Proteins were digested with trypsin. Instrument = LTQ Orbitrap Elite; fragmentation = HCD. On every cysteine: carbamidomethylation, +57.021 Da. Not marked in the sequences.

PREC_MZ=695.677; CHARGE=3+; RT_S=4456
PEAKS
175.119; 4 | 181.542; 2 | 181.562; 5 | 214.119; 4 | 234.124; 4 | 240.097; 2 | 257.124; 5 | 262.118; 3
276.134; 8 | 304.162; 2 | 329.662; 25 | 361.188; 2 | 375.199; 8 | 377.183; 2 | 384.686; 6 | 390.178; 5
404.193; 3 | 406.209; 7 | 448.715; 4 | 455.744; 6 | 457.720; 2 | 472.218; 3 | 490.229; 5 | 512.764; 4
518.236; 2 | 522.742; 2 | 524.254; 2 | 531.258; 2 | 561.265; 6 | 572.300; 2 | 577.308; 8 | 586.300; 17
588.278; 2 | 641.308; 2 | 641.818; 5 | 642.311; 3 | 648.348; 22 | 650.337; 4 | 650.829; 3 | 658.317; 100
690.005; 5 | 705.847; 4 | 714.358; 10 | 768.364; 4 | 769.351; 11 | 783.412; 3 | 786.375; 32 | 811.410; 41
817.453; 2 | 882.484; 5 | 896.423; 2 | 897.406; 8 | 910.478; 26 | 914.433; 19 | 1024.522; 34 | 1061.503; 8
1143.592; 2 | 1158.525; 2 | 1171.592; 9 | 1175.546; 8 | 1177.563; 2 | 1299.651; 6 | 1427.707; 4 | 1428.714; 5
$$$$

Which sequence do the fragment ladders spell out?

A precursor at m/z 695.677 with charge 3+ means a neutral mass of 2084.009 Da.

We read the y series from the C-terminus, starting from water plus a proton (19.018):
y1 175.119: +156.101 = R
y2 304.162: +129.043 = E
y3 375.199: +71.037 = A
y4 490.229: +115.030 = D
y5 561.265: +71.036 = A
y6 658.317: +97.052 = P
y7 786.375: +128.058 = Q
y8 914.433: +128.058 = Q
y9 1061.503: +147.070 = F
y10 1175.546: +114.043 = N
Delta (MH+ - last y): 909.47 = a gap (residues unknown)

b series (read from the N-terminus; start 1.007, a proton):
b ion 577.308: +576.301 = a gap (residues unknown)
b ion 648.348: +71.040 = A
b ion 811.410: +163.062 = Y
b ion 910.478: +99.068 = V
b ion 1024.522: +114.044 = N
b ion 1171.592: +147.070 = F
b ion 1299.651: +128.059 = Q
b ion 1427.707: +128.056 = Q

Putting the steps together: [576.301]AYVNFQQPADAER. This is not a full sequence.

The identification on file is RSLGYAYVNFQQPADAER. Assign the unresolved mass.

The gap of 576.301 is RSLGY, calculated 576.302.
Calculated mass 2084.008 Da; observed 2084.009 Da.

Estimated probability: 99%
Matched peaks:
175.12 → y1
214.12 → internal VN
234.12 → internal NF-CO
257.12 → internal QQ
262.12 → internal NF
276.13 → internal FQ
304.16 → y2
329.66 → y6²⁺
361.19 → internal VNF
375.20 → y3
377.18 → internal YVN
384.69 → y7-H2O²⁺
390.18 → internal NFQ
404.19 → internal FQQ
406.21 → b7²⁺
448.72 → y8-H2O²⁺
455.74 → b8²⁺
457.72 → y8²⁺
472.22 → y4-H2O
490.23 → y4
512.76 → b9²⁺
518.24 → internal NFQQ
522.74 → y9-NH3²⁺
524.25 → internal YVNF
531.26 → y9²⁺
561.27 → y5
577.31 → b5
586.30 → b10²⁺
588.28 → y10²⁺
641.82 → b11-NH3²⁺
648.35 → b6
658.32 → y6
690.01 → prec-NH3³⁺
705.85 → b12-NH3²⁺
714.36 → b12²⁺
768.36 → y7-H2O
769.35 → y7-NH3
783.41 → a7
786.38 → y7
811.41 → b7
882.48 → a8
896.42 → y8-H2O
897.41 → y8-NH3
910.48 → b8
914.43 → y8
1024.52 → b9
1061.50 → y9
1143.59 → a10
1158.53 → y10-NH3
1171.59 → b10
1175.55 → y10
1299.65 → b11
1427.71 → b12
1428.71 → b12 13C